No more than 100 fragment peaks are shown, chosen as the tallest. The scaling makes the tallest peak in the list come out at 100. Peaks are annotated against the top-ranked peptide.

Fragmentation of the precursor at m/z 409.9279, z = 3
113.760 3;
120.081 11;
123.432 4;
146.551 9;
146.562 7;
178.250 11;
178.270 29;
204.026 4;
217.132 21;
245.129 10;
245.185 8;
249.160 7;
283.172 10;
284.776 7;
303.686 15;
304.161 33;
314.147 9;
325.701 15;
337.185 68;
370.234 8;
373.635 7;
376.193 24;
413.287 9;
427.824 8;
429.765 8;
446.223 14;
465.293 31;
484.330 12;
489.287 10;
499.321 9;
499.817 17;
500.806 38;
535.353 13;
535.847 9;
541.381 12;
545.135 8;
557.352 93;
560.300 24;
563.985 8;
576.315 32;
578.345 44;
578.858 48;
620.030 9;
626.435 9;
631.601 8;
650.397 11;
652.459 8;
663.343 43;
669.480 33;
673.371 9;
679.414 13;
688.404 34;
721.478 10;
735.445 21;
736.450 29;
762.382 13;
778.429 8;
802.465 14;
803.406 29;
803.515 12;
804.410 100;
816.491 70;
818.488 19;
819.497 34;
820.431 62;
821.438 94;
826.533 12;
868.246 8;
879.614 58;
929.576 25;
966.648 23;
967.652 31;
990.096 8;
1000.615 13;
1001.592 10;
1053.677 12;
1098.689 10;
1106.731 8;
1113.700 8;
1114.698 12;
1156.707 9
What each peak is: 245.185 is y2 +LL, 535.353 is y10(2+), 578.858 is y11(2+) +S, 413.287 is z4, 541.381 is z5 +K, 669.480 is z6 +K, 879.614 is z8 +LP, 966.648 is z9 +S, 1053.677 is z10 +S, 446.223 is b5, 560.300 is c6, 688.404 is c7 +K, 816.491 is c8 +K, 929.576 is c9 +L, 465.293 is c9(2+), 1000.615 is c10 +A, 500.806 is c10(2+), 1113.700 is c11 +L, 557.352 is c11(2+), 967.652 is z9+H
ID: ASSSLPKKLALL
How sure: 99%
PTMs: none | Elemental formula: C56H102N14O16 | Bond coverage: 11 of 11 | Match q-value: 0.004 | Protein match: Leydig cell tumor 10 kDa protein homolog (C19orf53, Q9UNZ5) | Taxon: Homo sapiens | Residues whose order the peaks leave open: none

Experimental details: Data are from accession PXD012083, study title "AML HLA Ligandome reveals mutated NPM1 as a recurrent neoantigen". The origin of the sample is Homo sapiens. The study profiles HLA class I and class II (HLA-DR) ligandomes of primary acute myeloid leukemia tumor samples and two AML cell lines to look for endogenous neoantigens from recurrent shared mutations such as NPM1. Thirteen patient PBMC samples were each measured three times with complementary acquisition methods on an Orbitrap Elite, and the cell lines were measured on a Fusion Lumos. Sample details: clinical group: acute myeloid leukemia; extract: HLA-bound peptides (immunoprecipitation). A protease was not used on the sample before the peptides were measured. Acquired with EThcD fragmentation.